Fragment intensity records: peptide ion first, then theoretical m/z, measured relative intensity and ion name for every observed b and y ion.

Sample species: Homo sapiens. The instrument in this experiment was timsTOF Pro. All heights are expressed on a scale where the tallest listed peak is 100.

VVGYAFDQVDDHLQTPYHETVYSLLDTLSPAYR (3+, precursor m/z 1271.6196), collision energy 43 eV
490.266	76	b5
506.272	83	y4
593.304	51	y5
752.361	100	b7
807.436	57	y7
922.463	66	y8
979.488	21	b9
1035.547	99	y9
1063.034	55	y18++
1208.066	71	b21++
1234.129	63	y21++

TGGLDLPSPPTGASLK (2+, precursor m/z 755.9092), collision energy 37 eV
418.266	57	y4
444.209	54	b5
475.287	59	y5
557.293	47	b6
576.335	49	y6
654.346	5	b7
673.388	32	y7
770.441	100	y8
857.473	80	y9
954.525	85	y10
1067.609	13	y11
1182.636	58	y12
1251.622	35	b14

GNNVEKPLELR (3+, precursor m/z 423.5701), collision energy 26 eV
286.115	2	b3
288.203	11	y2
314.195	12	y5++
378.242	6	y6++
385.183	3	b4
417.246	29	y3
442.764	4	y7++
492.298	5	y8++
530.330	15	y4
549.319	5	y9++
627.382	100	y5
755.477	6	y6
884.520	10	y7
983.588	4	y8

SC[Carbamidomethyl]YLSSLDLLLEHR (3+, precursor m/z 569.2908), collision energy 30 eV
312.178	48	y2
334.198	100	y5++
441.220	47	y3
448.253	60	y7++
504.795	53	y8++
554.305	45	y4
591.828	69	y10++
648.370	43	y11++
667.389	37	y5
698.281	50	b6
729.901	23	y12++
780.473	33	y6
895.500	43	y7
926.392	28	b8
1008.584	5	y8
1095.616	46	y9
1182.648	49	y10
1295.732	44	y11

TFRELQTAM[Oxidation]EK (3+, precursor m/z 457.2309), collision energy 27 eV
405.224	66	b3
423.191	56	y3
534.267	65	b4
547.769	78	b9++
561.285	16	y9++
647.351	90	b5
723.334	100	y6
836.418	32	y7